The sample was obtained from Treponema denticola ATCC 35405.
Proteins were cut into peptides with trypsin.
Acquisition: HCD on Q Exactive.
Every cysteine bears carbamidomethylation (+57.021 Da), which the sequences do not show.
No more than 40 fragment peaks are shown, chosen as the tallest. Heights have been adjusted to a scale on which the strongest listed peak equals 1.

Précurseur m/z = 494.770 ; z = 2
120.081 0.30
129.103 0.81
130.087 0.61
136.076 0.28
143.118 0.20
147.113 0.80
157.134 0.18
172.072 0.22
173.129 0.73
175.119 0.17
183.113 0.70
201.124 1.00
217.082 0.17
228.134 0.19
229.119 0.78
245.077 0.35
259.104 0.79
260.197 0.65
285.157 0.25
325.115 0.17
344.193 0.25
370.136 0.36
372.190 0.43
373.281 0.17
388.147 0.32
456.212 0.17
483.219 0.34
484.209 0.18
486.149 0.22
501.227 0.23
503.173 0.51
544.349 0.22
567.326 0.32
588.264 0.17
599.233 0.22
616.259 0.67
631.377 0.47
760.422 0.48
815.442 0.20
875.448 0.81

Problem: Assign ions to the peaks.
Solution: 147.113 y1, 260.197 y2, 373.281 y3, 544.349 y5, 631.377 y6, 760.422 y7, 875.448 y8, 229.119 b2, 616.259 b6, 129.103 y1-H2O, 130.087 y1-NH3, 484.209 b5-H2O, 599.233 b6-NH3, 201.124 a2, 588.264 a6, 172.072 int. GN, 217.082 int. ES, 228.134 int. NI, 245.077 int. DE, 259.104 int. SGN, 285.157 int. GNI, 372.190 int. SGNI, 388.147 int. ESGN

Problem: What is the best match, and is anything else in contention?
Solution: IDESGNIIK 0.99

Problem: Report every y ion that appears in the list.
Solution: y1, y2, y3, y5, y6, y7 and y8.